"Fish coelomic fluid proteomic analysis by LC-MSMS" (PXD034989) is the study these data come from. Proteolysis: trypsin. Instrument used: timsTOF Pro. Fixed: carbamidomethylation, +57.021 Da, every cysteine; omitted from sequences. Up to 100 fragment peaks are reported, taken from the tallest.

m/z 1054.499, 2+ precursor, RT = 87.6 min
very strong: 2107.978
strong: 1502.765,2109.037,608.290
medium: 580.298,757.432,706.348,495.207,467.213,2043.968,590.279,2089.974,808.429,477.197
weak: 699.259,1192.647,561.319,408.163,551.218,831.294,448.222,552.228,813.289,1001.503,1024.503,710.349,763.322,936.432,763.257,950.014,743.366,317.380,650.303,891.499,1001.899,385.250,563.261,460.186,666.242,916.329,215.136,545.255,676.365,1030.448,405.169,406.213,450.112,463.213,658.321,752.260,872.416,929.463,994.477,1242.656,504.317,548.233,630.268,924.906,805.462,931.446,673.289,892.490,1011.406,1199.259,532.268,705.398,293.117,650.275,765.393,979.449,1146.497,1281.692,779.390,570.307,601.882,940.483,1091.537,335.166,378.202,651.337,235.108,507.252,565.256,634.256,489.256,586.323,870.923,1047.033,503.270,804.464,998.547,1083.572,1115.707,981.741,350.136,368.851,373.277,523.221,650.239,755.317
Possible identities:
* SYGGWMM[Oxidation]SLTSSVNSMLLK, probability 45%
* SYGGWM[Oxidation]MSLTSSVNSMLLK, probability 45%
Neutral mass: 2106.983 Da
Annotation (first sequence):
* 373.277 = y3
* 504.317 = y4
* 705.398 = y6
* 804.464 = y7
* 891.499 = y8
* 1192.647 = y11
* 779.390 = y14++
* 872.416 = y15++
* 929.463 = y17++
* 551.218 = b5
* 916.329 = b8
* 1011.406 = b9-H2O
* 2107.978 = parent